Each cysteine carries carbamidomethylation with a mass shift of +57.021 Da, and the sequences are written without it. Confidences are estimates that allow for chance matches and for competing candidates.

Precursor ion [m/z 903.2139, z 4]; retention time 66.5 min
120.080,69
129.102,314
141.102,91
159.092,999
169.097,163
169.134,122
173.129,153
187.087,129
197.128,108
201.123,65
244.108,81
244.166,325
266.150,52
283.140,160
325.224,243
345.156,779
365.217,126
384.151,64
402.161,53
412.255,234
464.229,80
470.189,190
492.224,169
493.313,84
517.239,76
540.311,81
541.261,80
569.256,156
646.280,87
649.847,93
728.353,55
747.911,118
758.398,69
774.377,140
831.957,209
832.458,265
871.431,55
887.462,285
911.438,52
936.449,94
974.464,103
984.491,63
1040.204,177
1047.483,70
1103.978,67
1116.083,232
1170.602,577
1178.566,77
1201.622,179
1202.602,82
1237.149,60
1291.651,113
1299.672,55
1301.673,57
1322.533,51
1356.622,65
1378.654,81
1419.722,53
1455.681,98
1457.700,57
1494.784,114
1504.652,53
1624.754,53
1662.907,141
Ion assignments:
244.166 → y(2) +PK
412.255 → y(4) +PA
758.398 → y(8)
1170.602 → y(12)
649.847 → y(13)^2+ +K
747.911 → y(15)^2+ +PV
1662.907 → y(17) +PA
831.957 → y(17)^2+
1116.083 → y(22)^2+
345.156 → b(3) +TGW
492.224 → b(4) +F
129.102 → y(1)-18
464.229 → a(4)
141.102 → internal-PA-28
169.097 → internal-PA
169.134 → internal-VP-28
173.129 → internal-VT-28
197.128 → internal-VP
201.123 → internal-VT
244.108 → internal-GW
266.150 → internal-PAP
283.140 → internal-PAN
325.224 → internal-PVK
365.217 → internal-VPAP
470.189 → internal-PENE
493.313 → internal-PAPVK
517.239 → internal-PANYA
569.256 → internal-PENEV
646.280 → internal-PANYAE
120.080 → immonium F
159.092 → immonium W
832.458 → y(17)^2+ isotope
Matches:
- TGWFPANYAEKIPENEVPAPVKPVTDSTSAPAPK as its M+1 isotope	90%
PTMs: none
Calculated mass: 3607.8199 Da
Intensity explained: 70%
Protein match: Intersectin-1 (ITSN1, Q15811)
Position in protein: 793-826
Observed mass: 3608.826 Da (M+1 peak)
Stretches of unproven order: T1-W3, P5-I12, P13-V17, P18-A19, P20-V21, P23-D26, S27-A30, P31-A32, P33-K34

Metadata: The sample derives from Homo sapiens. Sample details: clinical group: histologically normal; time: adult; material: spinal cord; extract: basic reversed-phase peptide fractionation; method: basic reversed-phase fractionation, LTQ Orbitrap Elite; fraction: 16. Proteolytic enzyme: trypsin. Fragmentation: HCD.